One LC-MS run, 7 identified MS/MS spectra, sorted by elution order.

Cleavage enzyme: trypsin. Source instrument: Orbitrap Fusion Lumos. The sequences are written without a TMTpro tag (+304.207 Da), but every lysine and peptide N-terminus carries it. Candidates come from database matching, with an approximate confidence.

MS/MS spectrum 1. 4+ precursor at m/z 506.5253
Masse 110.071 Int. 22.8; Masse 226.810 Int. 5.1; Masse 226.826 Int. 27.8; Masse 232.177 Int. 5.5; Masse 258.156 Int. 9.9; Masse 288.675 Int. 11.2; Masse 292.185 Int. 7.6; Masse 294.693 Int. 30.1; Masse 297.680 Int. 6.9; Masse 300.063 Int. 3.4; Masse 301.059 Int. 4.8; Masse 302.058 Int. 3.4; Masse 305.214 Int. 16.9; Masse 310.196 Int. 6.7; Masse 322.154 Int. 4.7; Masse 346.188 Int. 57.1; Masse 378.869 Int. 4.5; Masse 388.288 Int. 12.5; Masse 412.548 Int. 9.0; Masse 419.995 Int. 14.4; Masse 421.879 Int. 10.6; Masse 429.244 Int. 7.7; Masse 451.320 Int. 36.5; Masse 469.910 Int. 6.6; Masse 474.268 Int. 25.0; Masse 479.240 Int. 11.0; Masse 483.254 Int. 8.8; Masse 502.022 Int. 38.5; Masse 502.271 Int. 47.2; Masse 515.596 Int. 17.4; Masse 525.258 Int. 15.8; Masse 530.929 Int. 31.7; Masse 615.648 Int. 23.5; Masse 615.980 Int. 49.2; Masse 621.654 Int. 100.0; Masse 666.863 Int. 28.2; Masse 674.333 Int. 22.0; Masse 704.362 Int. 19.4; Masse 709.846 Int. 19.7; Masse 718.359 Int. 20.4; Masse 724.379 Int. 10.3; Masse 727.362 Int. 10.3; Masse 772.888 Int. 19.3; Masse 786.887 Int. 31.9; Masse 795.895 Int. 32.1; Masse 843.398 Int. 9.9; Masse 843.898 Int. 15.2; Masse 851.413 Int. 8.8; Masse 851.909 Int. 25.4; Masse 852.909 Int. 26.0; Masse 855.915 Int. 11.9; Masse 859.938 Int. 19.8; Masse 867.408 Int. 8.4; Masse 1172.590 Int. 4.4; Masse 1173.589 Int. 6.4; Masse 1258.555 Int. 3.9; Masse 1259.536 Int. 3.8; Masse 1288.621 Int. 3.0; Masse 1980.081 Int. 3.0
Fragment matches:
- Imm-H, 110.071
- b(2) 2+, 288.675
- y(2) 2+, 294.693
- whole tag, 305.214
- b(3) 2+, 346.188
- b(7) 3+, 378.869
- b(8) 3+, 421.879
- y(1), 451.320
- b(10) 3+, 479.240
- y(10) 3+, 483.254
- p-H2O 4+, 502.022
- p-NH3 4+, 502.271
- y(9) 2+, 666.863
- b(10)-NH3 2+, 709.846
- b(10) 2+, 718.359
- y(10) 2+, 724.379
- y(11)-H2O 2+, 772.888
- b(11) 2+, 786.887
Hits:
1. RDDASREETAHK: probable, 95%
Monoisotopic mass: 2022.0740 Da | Bond coverage: 6 of 11

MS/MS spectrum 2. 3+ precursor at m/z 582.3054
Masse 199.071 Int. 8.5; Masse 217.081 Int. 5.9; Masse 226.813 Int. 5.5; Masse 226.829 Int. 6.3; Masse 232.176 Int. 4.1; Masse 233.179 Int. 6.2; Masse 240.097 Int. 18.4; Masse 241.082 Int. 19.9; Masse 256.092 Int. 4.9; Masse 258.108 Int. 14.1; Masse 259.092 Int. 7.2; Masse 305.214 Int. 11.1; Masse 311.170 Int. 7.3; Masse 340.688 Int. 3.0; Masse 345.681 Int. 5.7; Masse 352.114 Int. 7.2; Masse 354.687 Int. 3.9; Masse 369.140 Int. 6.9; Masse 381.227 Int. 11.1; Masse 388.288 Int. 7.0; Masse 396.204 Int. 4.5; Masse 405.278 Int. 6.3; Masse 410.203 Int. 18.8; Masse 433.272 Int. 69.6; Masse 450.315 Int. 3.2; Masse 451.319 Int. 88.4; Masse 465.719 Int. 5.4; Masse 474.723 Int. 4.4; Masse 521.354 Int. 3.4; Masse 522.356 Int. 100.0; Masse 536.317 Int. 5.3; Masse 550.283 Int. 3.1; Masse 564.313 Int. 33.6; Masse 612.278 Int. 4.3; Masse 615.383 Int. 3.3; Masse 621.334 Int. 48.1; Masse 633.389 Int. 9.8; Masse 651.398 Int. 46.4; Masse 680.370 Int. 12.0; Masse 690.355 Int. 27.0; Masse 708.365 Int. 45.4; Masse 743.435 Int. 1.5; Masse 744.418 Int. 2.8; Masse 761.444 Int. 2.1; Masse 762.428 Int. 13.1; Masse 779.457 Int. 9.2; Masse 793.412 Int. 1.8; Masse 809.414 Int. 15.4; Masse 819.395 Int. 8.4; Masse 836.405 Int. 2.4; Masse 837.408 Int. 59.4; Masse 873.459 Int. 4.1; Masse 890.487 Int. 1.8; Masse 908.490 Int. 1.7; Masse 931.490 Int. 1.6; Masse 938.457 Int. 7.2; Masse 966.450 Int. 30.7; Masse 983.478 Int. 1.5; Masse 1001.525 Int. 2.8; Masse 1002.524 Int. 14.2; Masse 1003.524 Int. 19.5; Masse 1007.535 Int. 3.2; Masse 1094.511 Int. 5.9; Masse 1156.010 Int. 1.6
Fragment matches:
- int. SE-H2O, 199.071
- int. SE, 217.081
- int. EQ-H2O, 240.097
- int. EE-H2O, 241.082
- int. EQ, 258.108
- int. EE, 259.092
- whole tag, 305.214
- y(4)-H2O 2+, 381.227
- a(1), 405.278
- b(1), 433.272
- y(1), 451.319
- y(2), 522.356
- a(2), 536.317
- b(2), 564.313
- b(3), 621.334
- y(3)-H2O, 633.389
- y(3), 651.398
- a(4), 680.370
- b(4)-H2O, 690.355
- b(4), 708.365
- y(4)-H2O, 761.444
- y(4)-NH3, 762.428
- y(4), 779.457
- a(5), 809.414
- b(5)-H2O, 819.395
- b(5), 837.408
- y(5)-H2O, 890.487
- a(6), 938.457
- b(6), 966.450
- b(7), 1094.511
Hits:
1. QMGSEEQEAK: confident, 99%
Monoisotopic mass: 1743.8958 Da | Bond coverage: 9 of 9

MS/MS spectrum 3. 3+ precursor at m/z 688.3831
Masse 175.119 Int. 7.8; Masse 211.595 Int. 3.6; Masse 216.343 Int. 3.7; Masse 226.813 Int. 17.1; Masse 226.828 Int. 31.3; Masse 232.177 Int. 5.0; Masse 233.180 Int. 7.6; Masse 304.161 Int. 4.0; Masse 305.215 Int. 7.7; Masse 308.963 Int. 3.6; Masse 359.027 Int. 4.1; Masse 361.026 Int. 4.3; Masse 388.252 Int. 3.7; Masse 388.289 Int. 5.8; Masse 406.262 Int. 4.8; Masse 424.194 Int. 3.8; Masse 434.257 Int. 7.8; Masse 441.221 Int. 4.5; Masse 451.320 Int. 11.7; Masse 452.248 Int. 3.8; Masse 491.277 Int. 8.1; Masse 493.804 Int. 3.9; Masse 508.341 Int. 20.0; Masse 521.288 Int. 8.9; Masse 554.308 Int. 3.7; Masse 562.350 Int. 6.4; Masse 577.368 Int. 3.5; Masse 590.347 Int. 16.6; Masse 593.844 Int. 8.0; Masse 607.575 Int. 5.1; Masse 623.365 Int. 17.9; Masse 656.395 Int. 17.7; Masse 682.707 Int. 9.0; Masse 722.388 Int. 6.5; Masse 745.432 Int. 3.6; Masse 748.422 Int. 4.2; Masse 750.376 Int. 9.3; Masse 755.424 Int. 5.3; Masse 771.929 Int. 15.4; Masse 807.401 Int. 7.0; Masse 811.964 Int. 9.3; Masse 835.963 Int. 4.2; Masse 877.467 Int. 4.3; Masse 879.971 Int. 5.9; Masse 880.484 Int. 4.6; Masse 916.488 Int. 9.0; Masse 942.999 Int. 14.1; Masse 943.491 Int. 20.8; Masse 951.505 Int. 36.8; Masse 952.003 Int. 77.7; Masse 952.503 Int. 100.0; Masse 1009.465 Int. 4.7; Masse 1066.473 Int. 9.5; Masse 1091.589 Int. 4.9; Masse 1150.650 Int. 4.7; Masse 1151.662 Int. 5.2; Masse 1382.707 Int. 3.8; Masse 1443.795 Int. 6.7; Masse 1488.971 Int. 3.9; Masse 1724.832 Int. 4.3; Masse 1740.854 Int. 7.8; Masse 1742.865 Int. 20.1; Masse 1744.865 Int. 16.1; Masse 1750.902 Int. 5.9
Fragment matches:
- y(1), 175.119
- y(2), 304.161
- whole tag, 305.215
- b(1), 406.262
- y(3)-NH3, 424.194
- y(3), 441.221
- y(5) 2+, 493.804
- b(2), 521.288
- y(4), 554.308
- y(7) 2+, 593.844
- p-NH3 3+, 682.707
- y(10) 2+, 722.388
- b(5), 748.422
- b(9) 2+, 755.424
- y(11) 2+, 771.929
- b(10) 2+, 811.964
- b(6), 877.467
- b(11) 2+, 880.484
- y(10), 1443.795
Hits:
1. TDVAGEAEKLHER: confident, 99%
Monoisotopic mass: 2062.1304 Da | Bond coverage: 10 of 12

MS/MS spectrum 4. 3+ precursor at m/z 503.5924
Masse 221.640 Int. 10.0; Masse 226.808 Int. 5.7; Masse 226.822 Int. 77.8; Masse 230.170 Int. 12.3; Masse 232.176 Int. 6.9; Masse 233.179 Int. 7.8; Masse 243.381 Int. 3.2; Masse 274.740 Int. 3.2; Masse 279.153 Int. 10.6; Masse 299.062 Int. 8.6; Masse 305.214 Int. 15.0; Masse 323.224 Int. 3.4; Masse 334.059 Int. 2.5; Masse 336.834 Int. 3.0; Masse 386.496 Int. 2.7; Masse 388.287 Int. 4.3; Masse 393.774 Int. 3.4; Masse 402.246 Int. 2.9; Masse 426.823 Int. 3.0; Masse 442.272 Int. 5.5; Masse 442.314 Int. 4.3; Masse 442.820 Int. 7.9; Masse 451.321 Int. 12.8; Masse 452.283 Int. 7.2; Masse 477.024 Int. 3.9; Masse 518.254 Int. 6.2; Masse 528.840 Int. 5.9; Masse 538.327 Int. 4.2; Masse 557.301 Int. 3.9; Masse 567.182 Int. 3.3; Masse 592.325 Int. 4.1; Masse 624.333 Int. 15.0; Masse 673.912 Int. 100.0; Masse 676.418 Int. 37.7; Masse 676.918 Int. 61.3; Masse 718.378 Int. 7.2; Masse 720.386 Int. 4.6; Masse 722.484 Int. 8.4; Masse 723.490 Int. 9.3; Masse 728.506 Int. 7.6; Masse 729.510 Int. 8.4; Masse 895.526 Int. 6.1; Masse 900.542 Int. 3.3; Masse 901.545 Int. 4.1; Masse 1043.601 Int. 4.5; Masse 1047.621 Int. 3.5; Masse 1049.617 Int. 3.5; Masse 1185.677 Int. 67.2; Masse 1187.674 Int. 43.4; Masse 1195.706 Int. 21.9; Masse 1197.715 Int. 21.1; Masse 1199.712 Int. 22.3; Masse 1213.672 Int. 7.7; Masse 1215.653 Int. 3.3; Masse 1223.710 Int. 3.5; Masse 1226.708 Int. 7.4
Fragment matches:
- b(1) 2+, 221.640
- b(2) 2+, 279.153
- whole tag, 305.214
- b(1), 442.272
- y(4), 518.254
- b(2), 557.301
- y(6), 718.378
Hits:
1. HDFSSIDVER: probable, 85%
2. something else: unlikely, 15%
Monoisotopic mass: 1507.7592 Da | Bond coverage: 4 of 9

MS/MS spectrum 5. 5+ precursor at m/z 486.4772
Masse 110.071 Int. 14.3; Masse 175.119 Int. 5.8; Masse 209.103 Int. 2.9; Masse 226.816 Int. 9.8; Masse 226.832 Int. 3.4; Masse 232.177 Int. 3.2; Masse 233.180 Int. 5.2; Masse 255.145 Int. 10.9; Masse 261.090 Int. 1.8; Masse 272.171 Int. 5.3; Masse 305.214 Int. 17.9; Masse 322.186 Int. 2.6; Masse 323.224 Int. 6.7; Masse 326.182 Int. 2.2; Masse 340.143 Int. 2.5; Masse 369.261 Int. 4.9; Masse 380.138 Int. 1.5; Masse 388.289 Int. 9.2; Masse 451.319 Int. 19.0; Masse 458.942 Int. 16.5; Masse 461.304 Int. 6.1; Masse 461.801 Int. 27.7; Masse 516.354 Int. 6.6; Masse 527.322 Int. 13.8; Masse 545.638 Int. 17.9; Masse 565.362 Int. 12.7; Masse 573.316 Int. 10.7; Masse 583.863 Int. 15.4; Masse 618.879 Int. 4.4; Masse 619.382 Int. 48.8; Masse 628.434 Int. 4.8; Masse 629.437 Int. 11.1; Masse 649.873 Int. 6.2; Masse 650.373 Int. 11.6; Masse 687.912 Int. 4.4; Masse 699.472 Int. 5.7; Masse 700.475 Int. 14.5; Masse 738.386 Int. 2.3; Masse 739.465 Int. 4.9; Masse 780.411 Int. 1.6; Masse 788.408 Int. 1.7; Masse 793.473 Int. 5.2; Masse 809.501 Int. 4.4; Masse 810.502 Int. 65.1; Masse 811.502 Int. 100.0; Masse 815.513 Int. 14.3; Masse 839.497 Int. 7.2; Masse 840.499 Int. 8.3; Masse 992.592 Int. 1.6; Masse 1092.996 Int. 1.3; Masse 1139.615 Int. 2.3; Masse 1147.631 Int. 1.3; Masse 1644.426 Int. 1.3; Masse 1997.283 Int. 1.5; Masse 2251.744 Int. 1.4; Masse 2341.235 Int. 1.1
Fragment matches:
- Imm-H, 110.071
- whole tag, 305.214
- int. LAH, 322.186
- int. AHM, 340.143
- b(1) 2+, 369.261
- y(1), 451.319
- b(7) 3+, 458.942
- b(3) 2+, 461.801
- b(4) 2+, 527.322
- b(9) 3+, 545.638
- y(2), 565.362
- b(5) 2+, 583.863
- b(6) 2+, 619.382
- b(7) 2+, 687.912
Hits:
1. KANMLAHMETQNK: confident, 99%
Monoisotopic mass: 2427.3548 Da | Bond coverage: 9 of 12

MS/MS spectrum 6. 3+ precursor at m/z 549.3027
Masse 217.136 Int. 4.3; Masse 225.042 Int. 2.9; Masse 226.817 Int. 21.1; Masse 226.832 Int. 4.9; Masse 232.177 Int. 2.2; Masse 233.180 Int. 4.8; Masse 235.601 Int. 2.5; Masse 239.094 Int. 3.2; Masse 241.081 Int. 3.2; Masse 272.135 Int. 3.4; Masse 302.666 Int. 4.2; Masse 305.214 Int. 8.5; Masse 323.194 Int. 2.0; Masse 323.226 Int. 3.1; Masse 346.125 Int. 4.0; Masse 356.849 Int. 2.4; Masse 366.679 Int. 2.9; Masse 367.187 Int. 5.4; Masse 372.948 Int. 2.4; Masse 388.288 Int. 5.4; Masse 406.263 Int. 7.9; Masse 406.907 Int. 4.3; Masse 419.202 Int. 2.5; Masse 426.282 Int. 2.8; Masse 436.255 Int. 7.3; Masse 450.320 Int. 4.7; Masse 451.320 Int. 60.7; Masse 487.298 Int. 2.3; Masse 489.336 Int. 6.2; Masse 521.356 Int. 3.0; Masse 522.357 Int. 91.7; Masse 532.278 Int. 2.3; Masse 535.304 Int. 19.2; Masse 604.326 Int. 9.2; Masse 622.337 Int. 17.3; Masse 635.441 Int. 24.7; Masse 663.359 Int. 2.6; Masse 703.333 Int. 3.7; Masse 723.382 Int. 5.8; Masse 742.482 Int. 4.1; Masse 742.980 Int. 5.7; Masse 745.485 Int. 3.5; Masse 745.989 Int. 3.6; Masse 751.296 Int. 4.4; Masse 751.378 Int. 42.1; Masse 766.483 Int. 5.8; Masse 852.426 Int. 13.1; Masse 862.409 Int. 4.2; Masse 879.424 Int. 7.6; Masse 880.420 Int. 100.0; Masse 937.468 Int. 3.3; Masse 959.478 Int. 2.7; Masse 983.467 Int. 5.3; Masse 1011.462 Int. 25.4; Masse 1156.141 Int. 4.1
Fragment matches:
- whole tag, 305.214
- int. ESE, 346.125
- b(1), 406.263
- y(1), 451.320
- y(2), 522.357
- b(2), 535.304
- b(3)-H2O, 604.326
- b(3), 622.337
- y(3), 635.441
- a(4), 723.382
- b(4), 751.378
- y(4), 766.483
- a(5), 852.426
- b(5)-H2O, 862.409
- b(5), 880.420
- a(6), 983.467
- b(6), 1011.462
Hits:
1. TESEEMLAK: confident, 99%
Monoisotopic mass: 1644.8890 Da | Bond coverage: 8 of 8

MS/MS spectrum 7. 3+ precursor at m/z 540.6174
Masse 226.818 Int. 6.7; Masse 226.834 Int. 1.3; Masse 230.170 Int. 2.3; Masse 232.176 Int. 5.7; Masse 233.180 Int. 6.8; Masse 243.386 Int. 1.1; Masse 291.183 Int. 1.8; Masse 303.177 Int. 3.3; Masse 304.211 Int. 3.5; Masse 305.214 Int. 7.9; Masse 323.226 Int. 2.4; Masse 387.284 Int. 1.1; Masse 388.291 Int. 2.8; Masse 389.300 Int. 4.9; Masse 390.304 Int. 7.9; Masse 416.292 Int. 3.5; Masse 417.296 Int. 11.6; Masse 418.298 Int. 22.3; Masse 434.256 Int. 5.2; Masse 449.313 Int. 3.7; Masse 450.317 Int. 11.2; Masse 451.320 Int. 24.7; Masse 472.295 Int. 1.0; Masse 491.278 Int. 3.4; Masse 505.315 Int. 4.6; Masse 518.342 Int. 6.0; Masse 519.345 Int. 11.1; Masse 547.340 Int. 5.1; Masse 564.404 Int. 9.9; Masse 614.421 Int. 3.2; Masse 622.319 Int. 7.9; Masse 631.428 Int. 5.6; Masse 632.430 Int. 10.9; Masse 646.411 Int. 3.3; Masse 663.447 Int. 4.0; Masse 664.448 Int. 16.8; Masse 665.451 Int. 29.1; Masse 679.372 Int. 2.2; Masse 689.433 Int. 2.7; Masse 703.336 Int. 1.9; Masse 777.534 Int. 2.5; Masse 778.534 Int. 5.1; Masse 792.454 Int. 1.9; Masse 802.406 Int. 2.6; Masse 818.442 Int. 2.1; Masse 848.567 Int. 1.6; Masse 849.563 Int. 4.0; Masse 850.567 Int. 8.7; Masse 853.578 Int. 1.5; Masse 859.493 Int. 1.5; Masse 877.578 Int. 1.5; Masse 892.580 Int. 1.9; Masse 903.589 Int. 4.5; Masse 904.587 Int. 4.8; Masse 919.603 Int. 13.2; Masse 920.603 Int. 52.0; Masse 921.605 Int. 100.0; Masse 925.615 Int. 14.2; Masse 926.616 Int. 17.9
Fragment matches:
- y(2), 303.177
- whole tag, 305.214
- b(1), 434.256
- b(2), 491.278
- b(3), 622.319
- y(6), 703.336
- y(7), 802.406
- b(5), 818.442
Hits:
1. EGMPVVADVDQR: probable, 90%
Monoisotopic mass: 1618.8309 Da | Bond coverage: 6 of 11